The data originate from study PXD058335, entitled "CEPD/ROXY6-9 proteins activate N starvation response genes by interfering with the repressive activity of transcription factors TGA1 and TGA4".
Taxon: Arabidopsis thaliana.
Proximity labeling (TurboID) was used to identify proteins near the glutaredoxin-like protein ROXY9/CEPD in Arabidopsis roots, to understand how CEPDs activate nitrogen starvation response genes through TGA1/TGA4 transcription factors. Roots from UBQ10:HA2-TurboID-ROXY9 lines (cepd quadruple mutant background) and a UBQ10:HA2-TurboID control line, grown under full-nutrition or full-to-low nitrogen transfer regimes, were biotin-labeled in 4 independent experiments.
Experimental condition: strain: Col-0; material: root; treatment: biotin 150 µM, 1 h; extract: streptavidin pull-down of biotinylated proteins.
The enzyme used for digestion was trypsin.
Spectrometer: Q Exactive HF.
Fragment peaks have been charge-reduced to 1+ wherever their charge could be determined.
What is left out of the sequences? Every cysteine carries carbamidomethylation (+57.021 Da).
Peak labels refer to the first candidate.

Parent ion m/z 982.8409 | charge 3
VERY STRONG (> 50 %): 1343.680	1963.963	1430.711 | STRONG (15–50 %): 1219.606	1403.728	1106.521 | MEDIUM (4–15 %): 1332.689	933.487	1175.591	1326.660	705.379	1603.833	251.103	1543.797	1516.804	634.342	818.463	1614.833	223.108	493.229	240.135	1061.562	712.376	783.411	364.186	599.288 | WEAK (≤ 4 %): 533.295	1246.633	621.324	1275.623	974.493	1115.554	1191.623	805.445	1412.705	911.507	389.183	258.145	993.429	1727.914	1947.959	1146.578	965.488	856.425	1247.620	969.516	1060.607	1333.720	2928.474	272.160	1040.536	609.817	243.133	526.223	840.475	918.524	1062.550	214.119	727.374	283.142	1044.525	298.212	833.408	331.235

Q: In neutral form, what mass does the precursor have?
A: The m/z less the proton mass (1.00728), all multiplied by 3, is 2945.501 Da.

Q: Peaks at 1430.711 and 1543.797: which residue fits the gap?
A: Gap 113.086: leucine or isoleucine (L/I), residue mass 113.084.

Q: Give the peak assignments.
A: 331.235 y3; 533.295 y5; 634.342 y6; 705.379 y7; 818.463 y8; 933.487 y9; 1175.591 y11; 1246.633 y12; 1343.680 y13; 1430.711 y14; 1543.797 y15; 1614.833 y16; 1727.914 y17; 251.103 b2; 364.186 b3; 493.229 b4; 621.324 b5; 833.408 b7; 993.429 b8; 1106.521 b9; 1219.606 b10; 1332.689 b11; 1403.728 b12; 1516.804 b13; 1603.833 b14; 258.145 y5-H2O++; 1044.525 y10-NH3; 1326.660 y13-NH3; 1412.705 y14-H2O; 223.108 a2; 243.133 IE internal; 272.160 AIS internal; 283.142 PAN internal; 298.212 ILA internal; 526.223 PANQD internal; 599.288 PN[+0.9840]CII internal

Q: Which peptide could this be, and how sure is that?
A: SYIEKPN[+0.9840]CIILAISPANQDLATSDAIK
Match probability: 0.98